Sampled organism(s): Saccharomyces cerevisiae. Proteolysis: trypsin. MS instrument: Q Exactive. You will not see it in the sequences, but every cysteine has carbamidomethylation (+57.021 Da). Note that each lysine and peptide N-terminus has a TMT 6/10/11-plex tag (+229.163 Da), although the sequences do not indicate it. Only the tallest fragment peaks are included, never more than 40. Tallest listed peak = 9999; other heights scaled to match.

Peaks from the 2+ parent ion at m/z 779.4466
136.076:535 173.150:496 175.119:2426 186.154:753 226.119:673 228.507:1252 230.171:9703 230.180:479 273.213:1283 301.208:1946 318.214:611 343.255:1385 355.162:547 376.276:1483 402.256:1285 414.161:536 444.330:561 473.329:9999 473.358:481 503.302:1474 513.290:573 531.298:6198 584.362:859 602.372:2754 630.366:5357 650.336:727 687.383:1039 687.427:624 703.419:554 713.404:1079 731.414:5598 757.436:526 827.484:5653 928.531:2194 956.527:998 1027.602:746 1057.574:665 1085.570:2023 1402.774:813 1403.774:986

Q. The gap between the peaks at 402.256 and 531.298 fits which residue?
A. Observed 129.042, residue mass 129.043, matched to glutamate (E).

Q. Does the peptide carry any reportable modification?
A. No reportable modification.

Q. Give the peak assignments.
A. y1 +K = 376.276, y2 +P = 473.329, y3 +E = 602.372, y5 +PQ = 827.484, y6 +T = 928.531, y7 +V = 1027.602, b1 +A = 301.208, b2 +T = 402.256, b3 +E = 531.298, b4 +V = 630.366, b5 +T = 731.414, b7 +PQ = 956.527, b8 +E = 1085.570, y3-H2O = 584.362, b3-H2O = 513.290, b5-H2O = 713.404, a1 = 273.213, a3 = 503.302, a5 = 703.419, a8 = 1057.574, internal-PQ = 226.119, internal-PQE = 355.162, tag ion = 230.171

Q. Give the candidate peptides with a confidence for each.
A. ATEVTPQEPK [0.99]